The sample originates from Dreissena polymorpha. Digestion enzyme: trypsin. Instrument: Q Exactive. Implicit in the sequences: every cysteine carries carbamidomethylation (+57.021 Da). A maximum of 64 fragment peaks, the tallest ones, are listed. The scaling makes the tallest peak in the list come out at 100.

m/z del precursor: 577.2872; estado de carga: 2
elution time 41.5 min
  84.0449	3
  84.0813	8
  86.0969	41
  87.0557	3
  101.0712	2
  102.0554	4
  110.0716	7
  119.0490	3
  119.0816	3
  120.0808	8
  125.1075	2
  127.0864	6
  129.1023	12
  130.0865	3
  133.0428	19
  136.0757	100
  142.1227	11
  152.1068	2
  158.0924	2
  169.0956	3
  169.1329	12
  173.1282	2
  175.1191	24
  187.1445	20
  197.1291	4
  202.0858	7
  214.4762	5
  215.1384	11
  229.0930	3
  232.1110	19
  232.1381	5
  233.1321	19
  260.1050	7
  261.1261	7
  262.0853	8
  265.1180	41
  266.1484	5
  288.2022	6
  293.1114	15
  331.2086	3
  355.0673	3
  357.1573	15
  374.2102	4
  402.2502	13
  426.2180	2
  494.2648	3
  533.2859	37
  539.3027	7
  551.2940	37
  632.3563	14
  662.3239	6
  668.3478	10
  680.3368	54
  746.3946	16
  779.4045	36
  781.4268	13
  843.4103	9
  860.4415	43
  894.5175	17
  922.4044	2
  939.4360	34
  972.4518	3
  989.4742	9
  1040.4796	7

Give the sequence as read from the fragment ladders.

Taking the precursor at m/z 577.2872 with its charge of 2+, we get a neutral mass of 1152.560 Da.

Take water plus a proton (19.018) as the start and read the y series from the C-terminus:
y1 175.1191: +156.1013 = R
y2 232.1381: +57.0190 = G
y3 331.2086: +99.0705 = V
y5 551.2940: +220.0854 = a gap, perhaps G + Y
y6 680.3368: +129.0428 = E
y7 779.4045: +99.0677 = V
y8 939.4360: +160.0315 = C(+57.02)
y9 1040.4796: +101.0436 = T
Remaining mass between the last y ion and MH+: 113.09 = L/I

Sequence with mass gaps: LTCVE{220.0854}VGR. L = Leu or Ile.

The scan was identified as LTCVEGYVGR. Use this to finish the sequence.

Gap 220.0854 -> GY (220.085)
Its calculated mass is 1152.560 Da, and the precursor gives 1152.560.

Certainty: secure
Annotation:
175.1191 y1
232.1381 y2
331.2086 y3
551.2940 y5
680.3368 y6
779.4045 y7
939.4360 y8
1040.4796 y9
215.1384 b2
158.0924 y1-NH3
662.3239 y6-H2O
922.4044 y8-NH3
197.1291 b2-H2O
357.1573 b3-H2O
187.1445 a2
232.1110 internal CV-CO
260.1050 internal CV
262.0853 internal TC
84.0449 E-H2O immonium
86.0969 L/I immonium
102.0554 E immonium
133.0428 C(cam) immonium
136.0757 Y immonium
Likely also present: M(+15.99)ILLEIHNR (2+), giving b2 261.1261, b3 374.2102, y3 426.2180, y4 539.3027, y5 668.3478, y6 781.4268, y7 894.5175